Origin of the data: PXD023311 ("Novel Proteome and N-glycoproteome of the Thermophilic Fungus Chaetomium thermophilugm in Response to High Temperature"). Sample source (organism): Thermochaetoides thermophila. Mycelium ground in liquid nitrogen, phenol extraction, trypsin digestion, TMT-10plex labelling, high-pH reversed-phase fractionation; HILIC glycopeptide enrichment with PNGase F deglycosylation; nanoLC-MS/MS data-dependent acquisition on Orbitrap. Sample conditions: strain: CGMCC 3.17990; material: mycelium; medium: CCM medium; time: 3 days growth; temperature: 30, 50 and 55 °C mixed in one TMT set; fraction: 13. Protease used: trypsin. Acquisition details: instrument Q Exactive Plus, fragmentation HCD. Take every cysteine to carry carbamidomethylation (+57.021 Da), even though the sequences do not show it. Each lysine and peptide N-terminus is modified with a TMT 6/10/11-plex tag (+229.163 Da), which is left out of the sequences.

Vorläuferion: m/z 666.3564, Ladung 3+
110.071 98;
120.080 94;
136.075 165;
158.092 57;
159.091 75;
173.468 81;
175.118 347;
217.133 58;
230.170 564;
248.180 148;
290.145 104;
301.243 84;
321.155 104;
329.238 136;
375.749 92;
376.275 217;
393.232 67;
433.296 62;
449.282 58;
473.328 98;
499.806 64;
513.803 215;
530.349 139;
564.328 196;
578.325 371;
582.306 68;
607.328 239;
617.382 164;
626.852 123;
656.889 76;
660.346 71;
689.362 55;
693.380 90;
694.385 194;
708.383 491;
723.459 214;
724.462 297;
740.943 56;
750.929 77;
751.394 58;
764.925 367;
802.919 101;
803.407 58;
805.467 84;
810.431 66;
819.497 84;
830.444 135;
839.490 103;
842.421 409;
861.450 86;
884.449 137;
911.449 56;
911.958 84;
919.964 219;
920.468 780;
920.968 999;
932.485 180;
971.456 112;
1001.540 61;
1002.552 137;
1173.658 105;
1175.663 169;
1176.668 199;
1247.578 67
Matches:
- YKFEEPYLMYR	almost certain, 99%
Chemical formula: C90[13C]8H143N17[15N]2O23S; Protein's organism: Chaetomium thermophilum; Measured neutral mass: 1996.047 Da
Peak labels:
175.118: y1
582.306: y4
842.421: y6
971.456: y7
1247.578: y9
802.919: y10^2
393.232: b1
375.749: b2^2
449.282: b3^2
513.803: b4^2
578.325: b5^2
626.852: b6^2
708.383: b7^2
764.925: b8^2
830.444: b9^2
158.092: y1-NH3
321.155: y2-NH3
120.080: immonium F
136.075: immonium Y
230.170: whole tag